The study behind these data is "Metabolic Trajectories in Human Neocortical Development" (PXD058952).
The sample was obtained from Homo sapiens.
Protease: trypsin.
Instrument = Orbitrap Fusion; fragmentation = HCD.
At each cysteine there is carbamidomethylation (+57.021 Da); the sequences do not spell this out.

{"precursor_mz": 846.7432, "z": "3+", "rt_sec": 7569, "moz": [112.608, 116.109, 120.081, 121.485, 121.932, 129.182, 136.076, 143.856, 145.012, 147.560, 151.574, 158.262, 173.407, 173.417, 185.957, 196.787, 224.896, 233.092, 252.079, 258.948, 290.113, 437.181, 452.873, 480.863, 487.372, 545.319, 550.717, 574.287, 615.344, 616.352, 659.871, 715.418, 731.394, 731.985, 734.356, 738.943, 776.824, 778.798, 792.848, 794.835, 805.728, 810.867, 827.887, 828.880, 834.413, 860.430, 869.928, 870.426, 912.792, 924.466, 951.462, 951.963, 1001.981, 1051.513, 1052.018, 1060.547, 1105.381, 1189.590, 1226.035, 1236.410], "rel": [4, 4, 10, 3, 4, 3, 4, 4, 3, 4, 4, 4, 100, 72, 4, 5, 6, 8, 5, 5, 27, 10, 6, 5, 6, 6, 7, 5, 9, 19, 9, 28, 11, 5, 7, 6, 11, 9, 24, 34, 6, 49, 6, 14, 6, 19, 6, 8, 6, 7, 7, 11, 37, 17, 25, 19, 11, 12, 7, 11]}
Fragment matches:
mz,ion
924.47,y8
734.36,y13++
834.41,y15++ +TV
869.93,y16++ +A
951.46,y17++ +Y
1001.98,y18++ +T
1051.51,y19++ +V
233.09,b2 +[Formyl]-GF
290.11,b3 +G
437.18,b4 +F
120.08,Imm-F
136.08,Imm-Y
870.43,y16++ 13C
951.96,y17++ 13C
1052.02,y19++ 13C
Candidate peptides:
1. [Formyl]-GFGFVTYATVEEVDAAMNARPHK (very weak)
Measured neutral mass: 2537.208 Da